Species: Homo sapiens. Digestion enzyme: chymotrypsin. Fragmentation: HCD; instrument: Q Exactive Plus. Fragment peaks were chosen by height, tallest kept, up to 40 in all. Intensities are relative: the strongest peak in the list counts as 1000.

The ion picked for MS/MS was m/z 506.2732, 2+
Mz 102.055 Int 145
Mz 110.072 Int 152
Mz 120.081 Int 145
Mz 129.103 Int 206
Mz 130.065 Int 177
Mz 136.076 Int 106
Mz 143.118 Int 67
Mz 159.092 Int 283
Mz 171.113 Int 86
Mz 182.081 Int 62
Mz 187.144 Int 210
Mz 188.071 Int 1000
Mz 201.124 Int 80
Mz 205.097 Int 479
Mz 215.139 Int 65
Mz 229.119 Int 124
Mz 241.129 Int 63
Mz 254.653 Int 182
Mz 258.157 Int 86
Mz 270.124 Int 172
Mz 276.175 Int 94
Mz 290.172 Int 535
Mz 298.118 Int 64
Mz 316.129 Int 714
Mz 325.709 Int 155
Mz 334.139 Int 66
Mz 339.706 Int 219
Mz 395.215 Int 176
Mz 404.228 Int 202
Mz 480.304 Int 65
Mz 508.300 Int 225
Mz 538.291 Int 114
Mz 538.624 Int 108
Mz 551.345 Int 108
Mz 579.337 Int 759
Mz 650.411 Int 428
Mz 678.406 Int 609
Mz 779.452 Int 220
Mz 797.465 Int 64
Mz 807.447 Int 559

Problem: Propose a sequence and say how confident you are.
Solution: TRHLAVEW, probability 99%

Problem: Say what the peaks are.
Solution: imm(E) (102.055), imm(H) (110.072), internal AV-28 (143.118), imm(W) (159.092), internal AV (171.113), internal VE-28 (201.124), y1 (205.097), internal VE (229.119), b2-17 (241.129), b4(2+) (254.653), b2 (258.157), b5(2+) (290.172), y2-18 (316.129), y2 (334.139), b6(2+) (339.706), b3 (395.215), b7(2+) (404.228), a4 (480.304), b4 (508.300), a5 (551.345), b5 (579.337), a6 (650.411), b6 (678.406), a7 (779.452), b7 (807.447)

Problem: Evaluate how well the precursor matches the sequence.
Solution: Calculated m/z: 506.2722; error: +2.1 ppm.

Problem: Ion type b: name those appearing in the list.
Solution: b2, b3, b4, b5, b6 and b7.

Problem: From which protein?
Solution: Peroxisomal 2,4-dienoyl-CoA reductase [(3E)-enoyl-CoA-producing] (DECR2, Q9NUI1), residues 189 to 196.